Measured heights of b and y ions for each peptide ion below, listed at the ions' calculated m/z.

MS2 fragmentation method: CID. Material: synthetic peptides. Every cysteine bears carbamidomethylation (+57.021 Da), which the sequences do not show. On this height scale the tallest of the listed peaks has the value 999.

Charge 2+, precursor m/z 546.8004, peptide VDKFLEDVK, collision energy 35
215.103	30	b2+
245.637	70	b4++
246.181	669	y2+
302.179	30	b5++
343.198	60	b3+
361.208	110	y3+
375.705	10	y6++
424.213	20	b7++
439.753	500	y7++
473.748	50	b8++
490.251	410	y4+
497.266	340	y8++
603.335	370	y5+
732.393	180	b6+
750.403	659	y6+
847.420	999	b7+
878.498	130	y7+
946.488	90	b8+
993.525	40	y8+

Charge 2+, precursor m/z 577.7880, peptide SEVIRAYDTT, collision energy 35
217.082	300	b2+
221.113	75	y2+
316.150	175	b3+
336.140	75	y3+
410.222	50	b7++
429.234	125	b4+
467.735	100	b8++
469.751	125	y8++
499.203	125	y4+
518.259	999	b9++
534.272	150	y9++
570.241	100	y5+
585.336	175	b5+
656.373	250	b6+
726.342	375	y6+
819.436	824	b7+
839.426	300	y7+
934.463	375	b8+
938.494	350	y8+
1035.510	275	b9+

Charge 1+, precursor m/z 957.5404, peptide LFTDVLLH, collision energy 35
269.161	30	y2+
382.245	140	y3+
477.234	130	b4+
481.313	180	y4+
576.303	360	b5+
596.340	60	y5+
689.387	999	b6+
697.388	130	y6+
802.471	739	b7+

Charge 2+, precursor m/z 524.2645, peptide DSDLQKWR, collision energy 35
175.119	80	y1+
203.066	30	b2+
318.093	210	b3+
344.169	20	b6++
361.198	340	y2+
365.722	320	y5++
423.235	260	y6++
431.177	80	b4+
466.751	999	y7++
489.293	290	y3+
559.236	50	b5+
617.352	320	y4+
687.331	10	b6+
730.436	140	y5+
845.463	70	y6+
873.410	60	b7+

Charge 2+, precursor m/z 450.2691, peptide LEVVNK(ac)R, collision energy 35
175.119	160	y1+
243.134	180	b2+
329.206	30	y5++
342.202	20	b3+
345.224	390	y2+
363.213	20	b6++
393.727	290	y6++
441.271	999	b4+
459.267	60	y3+
555.314	140	b5+
558.336	20	y4+
657.404	90	y5+
725.419	150	b6+
786.447	60	y6+

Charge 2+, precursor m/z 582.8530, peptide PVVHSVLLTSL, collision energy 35
197.128	30	b2+
219.134	380	y2+
296.197	30	b3+
310.182	20	b6++
320.182	390	y3+
366.724	30	b7++
423.266	130	b8++
433.266	250	y4+
435.258	30	y8++
473.790	500	b9++
484.792	20	y9++
517.306	829	b10++
520.288	50	b5+
546.350	270	y5+
619.356	230	b6+
645.418	30	y6+
732.450	460	y7+
845.524	999	b8+
869.509	40	y8+
946.572	649	b9+
968.578	40	y9+
1033.604	80	b10+
1067.646	40	y10+

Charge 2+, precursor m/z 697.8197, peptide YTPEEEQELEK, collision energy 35
265.118	20	b2+
518.282	10	y4+
565.764	999	y9++
616.288	20	y10++
646.341	10	y5+
775.383	20	y6+
904.426	20	y7+
1130.521	130	y9+
1248.527	10	b10+

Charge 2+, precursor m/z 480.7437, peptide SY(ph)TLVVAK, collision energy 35
147.113	70	y1+
218.150	280	y2+
317.218	649	y3+
331.069	579	b2+
416.287	400	y4+
432.117	280	b3+
437.228	10	y7++
529.371	240	y5+
545.201	210	b4+
630.419	999	y6+
644.269	190	b5+
743.338	100	b6+
814.375	50	b7+
873.448	60	y7+